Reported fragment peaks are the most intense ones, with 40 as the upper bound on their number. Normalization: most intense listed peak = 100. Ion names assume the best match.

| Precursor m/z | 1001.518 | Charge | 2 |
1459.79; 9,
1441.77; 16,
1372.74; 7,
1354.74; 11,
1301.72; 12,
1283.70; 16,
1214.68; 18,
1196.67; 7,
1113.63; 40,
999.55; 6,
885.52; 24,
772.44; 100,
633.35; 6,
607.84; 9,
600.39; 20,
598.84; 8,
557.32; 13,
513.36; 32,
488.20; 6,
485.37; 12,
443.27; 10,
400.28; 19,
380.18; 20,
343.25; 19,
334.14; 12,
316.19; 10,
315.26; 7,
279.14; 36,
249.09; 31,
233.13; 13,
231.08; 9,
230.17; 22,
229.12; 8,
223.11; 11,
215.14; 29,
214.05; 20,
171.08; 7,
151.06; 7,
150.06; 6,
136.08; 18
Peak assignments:
y2	279.14
y3	380.18
b1	343.25
b2	400.28
b3	513.36
b4	600.39
b6	772.44
b7	885.52
b9	1113.63
b10	1214.68
b11	1301.72
b12	1372.74
b13	1459.79
y2-CH4SO	215.14
y3-CH4SO	316.19
b10-H2O	1196.67
b11-H2O	1283.70
b12-H2O	1354.74
b13-H2O	1441.77
a1	315.26
a3	485.37
internal-DI	229.12
internal-TM(+15.99)-H2O	231.08
internal-TM(+15.99)	249.09
imm Y	136.08
cleaved tag	230.17
Match: (+229.16)-LGISGDIDLTSASYTM(+15.99)I (99%)
Modified residues: a TMT 6/10/11-plex tag on the N-terminus and oxidation on M16
Theoretical neutral mass: 2001.0179 Da
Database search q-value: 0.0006
Protein match: Galectin-3 (LGALS3, P17931)
Residues: 234-250

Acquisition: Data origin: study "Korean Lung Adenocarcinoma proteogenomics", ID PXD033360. The sample analysed here came from Homo sapiens. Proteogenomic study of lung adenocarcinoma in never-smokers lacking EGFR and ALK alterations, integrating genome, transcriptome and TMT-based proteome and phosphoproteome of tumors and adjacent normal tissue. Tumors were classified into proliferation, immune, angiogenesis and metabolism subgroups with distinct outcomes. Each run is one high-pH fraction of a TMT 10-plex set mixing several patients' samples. Digestion enzyme: trypsin. The instrument in this experiment was Q Exactive; ions were fragmented by HCD.